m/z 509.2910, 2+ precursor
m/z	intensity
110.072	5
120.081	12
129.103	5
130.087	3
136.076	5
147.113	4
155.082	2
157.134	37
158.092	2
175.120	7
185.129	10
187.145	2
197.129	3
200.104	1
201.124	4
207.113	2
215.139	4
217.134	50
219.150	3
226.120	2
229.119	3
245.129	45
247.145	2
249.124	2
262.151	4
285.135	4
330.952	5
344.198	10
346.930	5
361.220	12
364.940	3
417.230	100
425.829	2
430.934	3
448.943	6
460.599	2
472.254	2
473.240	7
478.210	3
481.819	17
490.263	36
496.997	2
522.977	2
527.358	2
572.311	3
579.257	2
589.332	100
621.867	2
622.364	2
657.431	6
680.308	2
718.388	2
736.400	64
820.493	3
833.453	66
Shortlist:
1. ALPFVEVSR: secure
Modifications: none; Elemental formula: C47H76N12O13; Monoisotopic mass: 1016.5655 Da; Mass error: +1.9 ppm; Intensity explained: 84%; Source protein: Indoleamine 2,3-dioxygenase 2 (IDO2, Q6ZQW0); Location: 112-120; Precursor neutral mass: 1016.567 Da
Annotated peaks:
y7++	417.230
y5	589.332
y7	833.453
y6	736.400
internal PF-CO	217.134
internal PF	245.129
a2	157.134
y4	490.263
y3	361.220
F immonium	120.081
internal PFV	344.198
b2	185.129
y4-NH3	473.240
y1	175.120
y2	262.151
internal VE-CO	201.124
internal VE	229.119
internal FV-CO	219.150
y5-NH3	572.311
y4-H2O	472.254
y1-NH3	158.092
y6-H2O	718.388
internal FV	247.145

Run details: Organism of origin: Homo sapiens. Spectra were acquired by HCD fragmentation.